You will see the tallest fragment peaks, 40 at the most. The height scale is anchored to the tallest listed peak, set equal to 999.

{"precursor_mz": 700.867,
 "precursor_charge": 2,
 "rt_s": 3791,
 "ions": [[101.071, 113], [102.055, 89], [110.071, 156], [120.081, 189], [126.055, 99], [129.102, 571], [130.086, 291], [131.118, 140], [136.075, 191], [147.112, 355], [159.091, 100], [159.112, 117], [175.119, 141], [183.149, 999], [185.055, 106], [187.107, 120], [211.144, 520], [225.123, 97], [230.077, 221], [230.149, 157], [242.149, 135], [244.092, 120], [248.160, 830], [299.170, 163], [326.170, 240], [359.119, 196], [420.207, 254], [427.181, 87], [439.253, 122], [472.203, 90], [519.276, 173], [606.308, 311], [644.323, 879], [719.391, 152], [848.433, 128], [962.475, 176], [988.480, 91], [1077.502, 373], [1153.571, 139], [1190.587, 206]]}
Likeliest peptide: IPLN[Deamidated]NEISVGDTK (prob. 99%)
Modifications: deamidation on N4
Calculated mass: 1399.7195 Da
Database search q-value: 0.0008
Protein's organism: Brugia malayi
Measured neutral mass: 1399.719 Da
Residues the ladder does not order: G10-D11
What each peak is: 102.055 [imm(E)] | 129.102 [y1-H2O] | 130.086 [y1-NH3] | 147.112 [y1] | 159.112 [int SV-CO] | 183.149 [a2] | 187.107 [int SV] | 211.144 [b2] | 230.077 [int N[Deamidated]N] | 230.149 [y2-H2O] | 244.092 [int NE] | 248.160 [y2] | 326.170 [int PLN[Deamidated]] | 359.119 [int N[Deamidated]NE] | 420.207 [y4] | 439.253 [b4] | 472.203 [int LN[Deamidated]NE] | 519.276 [y5] | 606.308 [y6] | 644.323 [y12^2+] | 719.391 [y7] | 848.433 [y8] | 962.475 [y9] | 1077.502 [y10] | 1153.571 [b11] | 1190.587 [y11]

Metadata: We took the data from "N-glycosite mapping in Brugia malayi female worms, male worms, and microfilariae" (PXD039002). The biological source of the sample is Brugia malayi. The sample: material: microfilariae; time: microfilariae; treatment: PNGase F deglycosylation in 18O water; extract: total tryptic peptides (no enrichment). Peptides were produced with trypsin as the protease. The peptide ions were fragmented by HCD; the mass spectrometer was Q Exactive.